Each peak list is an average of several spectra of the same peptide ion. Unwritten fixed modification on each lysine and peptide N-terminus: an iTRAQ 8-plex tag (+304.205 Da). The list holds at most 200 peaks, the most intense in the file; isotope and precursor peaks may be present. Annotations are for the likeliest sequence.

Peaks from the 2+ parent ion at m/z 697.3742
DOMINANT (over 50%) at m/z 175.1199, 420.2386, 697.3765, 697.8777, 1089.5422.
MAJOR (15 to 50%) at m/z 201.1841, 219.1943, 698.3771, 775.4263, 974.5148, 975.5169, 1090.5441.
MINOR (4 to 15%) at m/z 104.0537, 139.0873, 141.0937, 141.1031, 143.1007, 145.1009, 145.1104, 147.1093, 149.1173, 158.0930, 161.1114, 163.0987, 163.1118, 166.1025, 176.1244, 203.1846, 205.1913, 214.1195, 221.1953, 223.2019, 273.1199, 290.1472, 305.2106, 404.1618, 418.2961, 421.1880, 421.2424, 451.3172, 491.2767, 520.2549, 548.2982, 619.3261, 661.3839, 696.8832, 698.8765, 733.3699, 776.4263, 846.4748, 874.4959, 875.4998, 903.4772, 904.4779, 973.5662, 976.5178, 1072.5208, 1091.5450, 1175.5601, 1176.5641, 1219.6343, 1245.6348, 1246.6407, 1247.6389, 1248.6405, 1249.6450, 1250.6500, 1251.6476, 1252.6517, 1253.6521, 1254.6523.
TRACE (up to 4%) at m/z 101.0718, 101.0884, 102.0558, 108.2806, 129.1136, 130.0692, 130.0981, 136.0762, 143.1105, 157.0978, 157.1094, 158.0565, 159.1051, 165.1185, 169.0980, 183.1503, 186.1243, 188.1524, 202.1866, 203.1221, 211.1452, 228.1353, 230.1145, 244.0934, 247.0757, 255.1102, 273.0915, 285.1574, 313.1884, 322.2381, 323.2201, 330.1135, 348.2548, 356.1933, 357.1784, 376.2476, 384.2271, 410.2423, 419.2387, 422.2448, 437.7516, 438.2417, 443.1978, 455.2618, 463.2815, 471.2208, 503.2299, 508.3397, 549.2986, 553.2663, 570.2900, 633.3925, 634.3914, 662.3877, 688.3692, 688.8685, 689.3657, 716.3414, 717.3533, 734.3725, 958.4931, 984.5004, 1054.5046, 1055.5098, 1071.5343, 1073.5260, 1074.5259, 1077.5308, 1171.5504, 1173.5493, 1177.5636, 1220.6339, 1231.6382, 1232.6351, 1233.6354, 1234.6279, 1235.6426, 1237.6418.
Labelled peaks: 175.1199 is y1, 697.3765 is parent++, 420.2386 is b1, 697.8777 is parent++ 13C, 974.5148 is y9, 698.3771 is parent++ 13C2, 975.5169 is y9 13C, 775.4263 is b5, 903.4772 is y8, 548.2982 is b3, 874.4959 is b6, 273.1199 is y2-NH3, 158.0930 is y1-NH3, 491.2767 is b2, 661.3839 is b4, 776.4263 is b5 13C, 698.8765 is parent++ 13C3, 976.5178 is y9 13C2, 421.2424 is b1 13C, 404.1618 is y3-NH3, 305.2106 is whole tag, 904.4779 is y8 13C, 733.3699 is y6, 973.5662 is b7, 520.2549 is y4, 176.1244 is y1 13C, 421.1880 is y3, 290.1472 is y2, 875.4998 is b6 13C, 104.0537 is imm(M), 619.3261 is y5, 1219.6343 is b9, 214.1195 is int. NV, 285.1574 is int. GLN, 688.8685 is parent-NH3++, 688.3692 is parent-H2O++, 186.1243 is int. NV-CO, 633.3925 is a4, 716.3414 is y6-NH3, 228.1353 is int. LN, 463.2815 is a2, 1220.6339 is b9 13C, 503.2299 is y4-NH3, 734.3725 is y6 13C, 313.1884 is int. NVV, 247.0757 is int. MD, 549.2986 is b3 13C, 157.1094 is y1-H2O, 689.3657 is parent-NH3++ 13C, 662.3877 is b4 13C, 356.1933 is int. AGLN, 384.2271 is int. GLNV, 129.1136 is imm(R), 717.3533 is y6-NH3 13C, 634.3914 is a4 13C, 422.2448 is b1 13C2
ID: DAGLNVVMDR, probability 99%
Formula: C51[13C]7H100N17[15N]O19S | Calculated mass: 1392.7338 Da | Explained intensity: 57% | Source protein: Uncharacterized protein YccU (yccU, P75874)

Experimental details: The sample was taken from Escherichia coli. For these spectra the fragmentation method was HCD.